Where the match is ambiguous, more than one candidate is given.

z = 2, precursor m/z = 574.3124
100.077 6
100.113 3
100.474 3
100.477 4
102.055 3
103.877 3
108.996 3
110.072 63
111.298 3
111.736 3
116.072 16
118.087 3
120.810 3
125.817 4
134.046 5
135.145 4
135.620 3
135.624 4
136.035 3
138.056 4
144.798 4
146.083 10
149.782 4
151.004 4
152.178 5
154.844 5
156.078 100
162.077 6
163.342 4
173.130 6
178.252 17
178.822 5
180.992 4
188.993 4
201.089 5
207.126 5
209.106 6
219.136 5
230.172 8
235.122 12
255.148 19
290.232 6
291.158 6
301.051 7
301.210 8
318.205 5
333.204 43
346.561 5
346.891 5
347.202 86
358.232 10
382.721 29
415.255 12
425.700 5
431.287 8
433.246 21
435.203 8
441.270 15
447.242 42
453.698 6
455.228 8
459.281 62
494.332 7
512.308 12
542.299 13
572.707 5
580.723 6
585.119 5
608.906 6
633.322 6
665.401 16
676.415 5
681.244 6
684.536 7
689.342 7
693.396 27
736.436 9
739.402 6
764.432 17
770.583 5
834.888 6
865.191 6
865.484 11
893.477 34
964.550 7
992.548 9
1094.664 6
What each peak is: 156.08 (y1+) | 255.15 (y2+) | 455.23 (y4+) | 689.34 (y6+) | 301.21 (b1+) | 358.23 (b2+) | 459.28 (b3+) | 693.40 (b5+) | 347.20 (b5++) | 764.43 (b6+) | 382.72 (b6++) | 893.48 (b7+) | 447.24 (b7++) | 992.55 (b8+) | 441.27 (b3-H2O+) | 431.29 (a3+) | 665.40 (a5+) | 736.44 (a6+) | 865.48 (a7+) | 964.55 (a8+) | 201.09 (internal AE) | 207.13 (internal PH-CO) | 209.11 (internal HA) | 235.12 (internal PH) | 435.20 (internal PHAE) | 102.06 (imm. E) | 110.07 (imm. H) | 230.17 (cleaved tag)
Candidate sequences:
  [TMT6plex]-AGTPHAEVH (confidence 99%)
Theoretical neutral mass: 1146.5985 Da | Precursor error: +10.3 ppm | Intensity explained: 62% | Backbone bonds with an ion: 7 of 8 | From protein: Riboflavin biosynthesis protein RibD (Dhaf_2808, B8FXB3) | Location: 47-55 | Species: Desulfitobacterium hafniense | Termini: one end was not made by the enzyme | Residues whose order the peaks leave open: P4-H5

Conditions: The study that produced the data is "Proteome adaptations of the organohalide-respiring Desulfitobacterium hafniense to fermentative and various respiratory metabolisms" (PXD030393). The sample was obtained from Desulfitobacterium hafniense DCB-2. Sample details: strain: DCB-2; material: cells; extract: OFF-Gel peptide fraction; fraction: 08. The proteins were cleaved with trypsin. The measurements used Orbitrap Fusion Lumos as the mass spectrometer and HCD for fragmentation.